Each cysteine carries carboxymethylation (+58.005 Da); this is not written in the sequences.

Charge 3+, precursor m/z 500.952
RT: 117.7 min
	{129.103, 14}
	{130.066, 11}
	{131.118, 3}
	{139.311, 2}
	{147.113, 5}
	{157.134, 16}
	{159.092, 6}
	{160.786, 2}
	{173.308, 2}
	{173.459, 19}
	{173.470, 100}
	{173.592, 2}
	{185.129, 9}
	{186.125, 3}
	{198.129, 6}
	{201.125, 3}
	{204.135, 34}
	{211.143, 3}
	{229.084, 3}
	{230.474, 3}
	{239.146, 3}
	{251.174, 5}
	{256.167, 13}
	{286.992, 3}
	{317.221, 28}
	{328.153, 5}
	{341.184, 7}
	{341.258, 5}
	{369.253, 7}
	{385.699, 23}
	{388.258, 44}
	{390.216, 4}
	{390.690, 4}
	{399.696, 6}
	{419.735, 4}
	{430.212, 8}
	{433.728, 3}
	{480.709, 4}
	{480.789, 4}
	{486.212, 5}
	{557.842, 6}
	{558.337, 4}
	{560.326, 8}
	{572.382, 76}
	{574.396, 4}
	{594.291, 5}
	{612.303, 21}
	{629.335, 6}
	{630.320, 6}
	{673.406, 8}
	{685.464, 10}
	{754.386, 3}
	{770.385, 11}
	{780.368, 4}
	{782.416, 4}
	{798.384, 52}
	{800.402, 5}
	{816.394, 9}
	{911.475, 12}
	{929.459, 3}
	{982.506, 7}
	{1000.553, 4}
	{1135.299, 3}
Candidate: EGSLKDWLALAIGK
Confidence in the match: 0.99
Mods: none | Elemental formula: C69H113N17O20 | Calculated mass: 1499.8348 Da | Matched intensity: 57% | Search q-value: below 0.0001 | Taxon: Sus scrofa | Order not shown by the fragments: E1-L4, K5-D6
Identified fragments: 572.382: y6, 798.384: b7-H2O, 388.258: y4, 204.135: y2, 317.221: y3, 612.303: b6-H2O, 157.134: internal LA-CO, 129.103: y1-H2O, 256.167: internal ALA, 911.475: b8-H2O, 685.464: y7, 816.394: b7, 185.129: internal LA, 430.212: internal KDW, 982.506: b9-H2O, 369.253: internal LALA, 557.842: y10++, 159.092: W immonium, 630.320: b6, 399.696: b7-H2O++, 147.113: y1, 251.174: y5++, 186.125: y2-H2O, 201.125: internal SL

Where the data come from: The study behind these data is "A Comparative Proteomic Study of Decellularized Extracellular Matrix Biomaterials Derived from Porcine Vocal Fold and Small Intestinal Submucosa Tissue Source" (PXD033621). The analysed material came from Sus scrofa. Enzymatic digestion was performed using trypsin. Instrument for these spectra: Orbitrap Fusion.